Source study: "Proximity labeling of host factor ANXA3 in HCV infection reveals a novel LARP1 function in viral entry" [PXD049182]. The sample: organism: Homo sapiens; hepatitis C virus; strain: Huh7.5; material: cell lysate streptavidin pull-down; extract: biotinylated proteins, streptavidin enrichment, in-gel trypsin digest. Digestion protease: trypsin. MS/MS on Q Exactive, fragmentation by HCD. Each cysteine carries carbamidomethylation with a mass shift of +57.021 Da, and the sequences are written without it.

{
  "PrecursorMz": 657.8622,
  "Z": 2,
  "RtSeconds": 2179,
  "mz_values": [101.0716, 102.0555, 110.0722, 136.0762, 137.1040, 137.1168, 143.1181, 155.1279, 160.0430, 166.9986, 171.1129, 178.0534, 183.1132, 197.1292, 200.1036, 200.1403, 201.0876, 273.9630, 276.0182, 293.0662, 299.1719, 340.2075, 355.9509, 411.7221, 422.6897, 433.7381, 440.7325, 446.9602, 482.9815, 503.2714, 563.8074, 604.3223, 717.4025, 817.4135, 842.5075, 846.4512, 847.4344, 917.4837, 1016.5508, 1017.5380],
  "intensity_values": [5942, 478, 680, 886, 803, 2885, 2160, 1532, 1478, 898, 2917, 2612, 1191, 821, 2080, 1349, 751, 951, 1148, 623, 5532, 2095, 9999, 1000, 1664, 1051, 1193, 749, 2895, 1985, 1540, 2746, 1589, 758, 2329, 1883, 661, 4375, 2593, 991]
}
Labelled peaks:
imm(Q)	101.0716
imm(E)	102.0555
imm(Y)	136.0762
y1-18	137.1168
a2	143.1181
y1	155.1279
b2	171.1129
b3	299.1719
y3	340.2075
y4	503.2714
y10-18(2+)	563.8074
y5	604.3223
y6	717.4025
y7	846.4512
y8	917.4837
y9	1016.5508
Best match: VAQVAEITYGQK[Label:13C(6)15N(2)] - confident, 99%
Precursor mass error: +2.1 ppm | Source protein: Erlin-2 (ERLIN2, O94905) | Residues: 221-232 | Measured neutral mass: 1313.710 Da